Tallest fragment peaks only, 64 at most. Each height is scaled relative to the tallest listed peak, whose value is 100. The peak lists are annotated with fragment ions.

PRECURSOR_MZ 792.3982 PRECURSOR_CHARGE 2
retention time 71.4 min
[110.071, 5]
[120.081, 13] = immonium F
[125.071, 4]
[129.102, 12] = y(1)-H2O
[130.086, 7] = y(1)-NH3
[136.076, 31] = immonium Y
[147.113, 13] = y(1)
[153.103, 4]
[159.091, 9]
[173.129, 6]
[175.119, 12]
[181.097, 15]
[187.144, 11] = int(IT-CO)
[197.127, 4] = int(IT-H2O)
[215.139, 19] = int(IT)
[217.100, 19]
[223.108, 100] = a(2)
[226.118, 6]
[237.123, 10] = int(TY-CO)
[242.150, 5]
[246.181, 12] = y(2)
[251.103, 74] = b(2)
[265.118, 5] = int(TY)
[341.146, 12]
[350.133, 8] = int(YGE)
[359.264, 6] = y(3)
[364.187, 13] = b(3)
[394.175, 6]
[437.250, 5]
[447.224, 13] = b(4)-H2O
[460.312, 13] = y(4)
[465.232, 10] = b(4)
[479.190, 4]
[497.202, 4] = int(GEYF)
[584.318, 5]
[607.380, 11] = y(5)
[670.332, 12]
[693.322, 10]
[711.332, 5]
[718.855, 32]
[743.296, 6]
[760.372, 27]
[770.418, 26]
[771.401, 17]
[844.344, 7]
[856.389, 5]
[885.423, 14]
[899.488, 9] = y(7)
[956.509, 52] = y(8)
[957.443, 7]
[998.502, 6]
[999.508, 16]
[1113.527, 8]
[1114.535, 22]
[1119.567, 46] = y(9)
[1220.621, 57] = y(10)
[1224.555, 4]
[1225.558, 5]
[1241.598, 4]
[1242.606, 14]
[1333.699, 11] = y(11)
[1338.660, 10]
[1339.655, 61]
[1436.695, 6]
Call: SYITYGEYFTIVK
Certainty: 0.90
Lower-ranked matches: none
Molecular formula: C77H110N14O22; Calculated mass: 1582.7919 Da; Mass error: -6.4 ppm; Share of listed intensity explained: 56%; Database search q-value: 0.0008; Organism: Sordaria macrospora; Measured neutral mass: 1582.782 Da; Order taken from the database: S1-Y2, E7-Y8

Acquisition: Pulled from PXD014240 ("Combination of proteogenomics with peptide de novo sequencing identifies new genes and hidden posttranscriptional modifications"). Derived from Sordaria macrospora. Conditions of this sample: strain: R19027 (wild type); genotype: wild type; genome: PRJNA391581; material: mycelium; time: 7 days; medium: BMM liquid medium; method: trypsin digestion, pH 8. Proteolytic enzyme: trypsin.